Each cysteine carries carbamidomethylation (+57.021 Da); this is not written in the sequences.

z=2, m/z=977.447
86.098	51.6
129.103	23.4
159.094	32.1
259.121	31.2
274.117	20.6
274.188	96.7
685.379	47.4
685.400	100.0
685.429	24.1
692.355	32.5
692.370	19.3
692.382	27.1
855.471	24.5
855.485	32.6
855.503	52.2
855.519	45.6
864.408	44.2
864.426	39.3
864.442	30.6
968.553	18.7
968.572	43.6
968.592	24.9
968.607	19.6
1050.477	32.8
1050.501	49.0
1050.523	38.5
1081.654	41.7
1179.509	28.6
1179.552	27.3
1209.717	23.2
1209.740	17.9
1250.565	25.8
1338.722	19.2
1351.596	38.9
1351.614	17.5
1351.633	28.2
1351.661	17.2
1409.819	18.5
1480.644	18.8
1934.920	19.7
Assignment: WSISETAEWGDYVTGPR
Confidence in the match: very high, 99%
Molecular formula: C88H124N22O29
Calculated mass: 1952.8905 Da
Intensity explained: 23%
Cleavages seen: 8 of 16
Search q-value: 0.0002
From protein: Ketol-acid reductoisomerase (NADP(+)) (ilvC, A0A423UYU1)
Location: 249-265
Residues the ladder does not order: W1-S2, I3-S4, G10-D11, Y12-R17
Ion assignments: 86.10 = imm(L/I), 1050.50 = y9, 864.43 = y8, 159.09 = imm(W), 1351.63 = y12, 1179.55 = y10, 1250.57 = y11, 274.12 = b2, 692.37 = y6, 1480.64 = y13

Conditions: The analysed material came from Streptomyces globisporus. Sample conditions: material: mycelium; setting: rhizosphere isolate of wild medicinal plants; medium: ISP-4 broth; time: 3 days growth; extract: intracellular proteins, tryptic digest. Protease used: trypsin. Measured on TripleTOF 5600.